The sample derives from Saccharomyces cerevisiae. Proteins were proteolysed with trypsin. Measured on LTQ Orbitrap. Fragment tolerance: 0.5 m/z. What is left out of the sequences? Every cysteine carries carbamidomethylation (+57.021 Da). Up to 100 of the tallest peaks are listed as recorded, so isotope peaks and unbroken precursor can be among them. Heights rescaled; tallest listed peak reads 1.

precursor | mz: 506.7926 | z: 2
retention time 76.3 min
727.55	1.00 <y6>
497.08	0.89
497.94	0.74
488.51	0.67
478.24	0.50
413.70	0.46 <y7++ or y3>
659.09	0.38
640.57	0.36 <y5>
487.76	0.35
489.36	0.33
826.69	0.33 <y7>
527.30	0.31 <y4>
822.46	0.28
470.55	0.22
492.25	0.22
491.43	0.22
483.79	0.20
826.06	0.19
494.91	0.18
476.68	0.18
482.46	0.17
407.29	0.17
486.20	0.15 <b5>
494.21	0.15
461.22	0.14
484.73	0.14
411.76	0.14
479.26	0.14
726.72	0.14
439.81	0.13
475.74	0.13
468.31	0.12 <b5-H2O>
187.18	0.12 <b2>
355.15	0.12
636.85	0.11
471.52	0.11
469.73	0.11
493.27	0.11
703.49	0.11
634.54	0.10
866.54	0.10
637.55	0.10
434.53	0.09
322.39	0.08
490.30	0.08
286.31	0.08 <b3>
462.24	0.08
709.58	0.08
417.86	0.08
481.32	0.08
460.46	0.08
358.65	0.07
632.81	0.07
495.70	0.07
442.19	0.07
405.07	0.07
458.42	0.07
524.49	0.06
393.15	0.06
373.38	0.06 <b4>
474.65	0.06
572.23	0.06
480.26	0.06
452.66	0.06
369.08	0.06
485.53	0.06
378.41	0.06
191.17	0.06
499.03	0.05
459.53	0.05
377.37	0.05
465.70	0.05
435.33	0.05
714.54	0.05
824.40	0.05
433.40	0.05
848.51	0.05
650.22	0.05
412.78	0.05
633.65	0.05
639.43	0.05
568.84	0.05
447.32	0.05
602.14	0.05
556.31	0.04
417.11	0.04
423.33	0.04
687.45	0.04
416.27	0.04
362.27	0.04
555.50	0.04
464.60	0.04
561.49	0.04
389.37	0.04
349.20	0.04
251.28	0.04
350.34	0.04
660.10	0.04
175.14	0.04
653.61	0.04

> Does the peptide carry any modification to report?
Yes, this peptide has a heavy SILAC label on K9.

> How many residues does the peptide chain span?
Residue count: 9.

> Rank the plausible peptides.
{"ADVSINFLK[Label:13C(6)]": "very strong"}

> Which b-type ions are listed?
b2, b3, b4 and b5.

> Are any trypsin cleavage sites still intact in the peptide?
Count: 0.